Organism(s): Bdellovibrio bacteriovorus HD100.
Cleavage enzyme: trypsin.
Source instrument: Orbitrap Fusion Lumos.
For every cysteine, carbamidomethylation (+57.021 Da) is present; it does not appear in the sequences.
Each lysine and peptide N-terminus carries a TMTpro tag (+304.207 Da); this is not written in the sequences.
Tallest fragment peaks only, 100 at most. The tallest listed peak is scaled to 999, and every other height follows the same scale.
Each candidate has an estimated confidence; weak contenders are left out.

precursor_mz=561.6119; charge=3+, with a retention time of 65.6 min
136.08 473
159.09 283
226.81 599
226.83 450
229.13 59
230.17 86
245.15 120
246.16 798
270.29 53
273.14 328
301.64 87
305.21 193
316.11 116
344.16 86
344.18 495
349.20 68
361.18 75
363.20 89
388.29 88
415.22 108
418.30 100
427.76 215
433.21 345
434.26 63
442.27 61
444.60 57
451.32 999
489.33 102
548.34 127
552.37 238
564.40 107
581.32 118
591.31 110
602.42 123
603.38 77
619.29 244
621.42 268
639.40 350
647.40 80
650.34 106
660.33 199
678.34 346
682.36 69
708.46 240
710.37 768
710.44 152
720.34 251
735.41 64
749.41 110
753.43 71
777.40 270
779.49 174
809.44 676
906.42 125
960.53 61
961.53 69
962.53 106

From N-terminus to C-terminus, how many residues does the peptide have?
13 residues in total.

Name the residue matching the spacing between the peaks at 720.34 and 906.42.
Taking the difference yields 186.08, in agreement with tryptophan (W), residue mass 186.08.

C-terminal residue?
Arginine, written R.

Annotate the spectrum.
y5 433.21
y6 +W 619.29
y7 +T 720.34
y8 +W 906.42
b3 +NDG 591.31
b4 +S 678.34
b5 +V 777.40
y6-NH3++ 301.64
b4-H2O 660.33
a4 650.34
a5 749.41
Imm-W 159.09
tag ion 305.21

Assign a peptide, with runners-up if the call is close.
NDGSVWTWGSGGR
Confidence: 0.99

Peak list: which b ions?
b3, b4 and b5.

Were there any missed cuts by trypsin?
No.

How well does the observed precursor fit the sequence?
The mass error is +0.3 ppm, as the calculated m/z is 561.6117.